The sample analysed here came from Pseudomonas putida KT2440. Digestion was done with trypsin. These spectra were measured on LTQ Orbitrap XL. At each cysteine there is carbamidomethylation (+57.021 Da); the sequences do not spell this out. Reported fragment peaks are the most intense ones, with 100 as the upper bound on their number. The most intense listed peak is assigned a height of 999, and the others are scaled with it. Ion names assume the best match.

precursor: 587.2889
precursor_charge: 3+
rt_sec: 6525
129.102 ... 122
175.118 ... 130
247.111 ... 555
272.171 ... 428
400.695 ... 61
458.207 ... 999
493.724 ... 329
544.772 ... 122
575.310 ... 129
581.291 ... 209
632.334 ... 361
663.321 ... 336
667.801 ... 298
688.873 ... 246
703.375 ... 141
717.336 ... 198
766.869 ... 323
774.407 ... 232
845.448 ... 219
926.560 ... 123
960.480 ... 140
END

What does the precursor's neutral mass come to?
1758.845 Da, i.e. (m/z − 1.00728) × 3.

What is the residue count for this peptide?
The peptide is 15 residues long.

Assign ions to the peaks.
ion	m/z
y1 +R	175.118
y5	575.310
y6 +Q	703.375
y7 +A	774.407
y8 +A	845.448
y9 +D	960.480
b5	663.321
b6^2 +H	400.695
b7^2 +D	458.207
b8^2 +A	493.724
parent-18^3	581.291

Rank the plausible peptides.
RPDFFHDAAQETAVR
ID confidence: very strong

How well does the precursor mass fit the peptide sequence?
theoretical_mz=587.2885; error=+0.6 ppm.

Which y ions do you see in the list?
y1, y5, y6, y7, y8 and y9.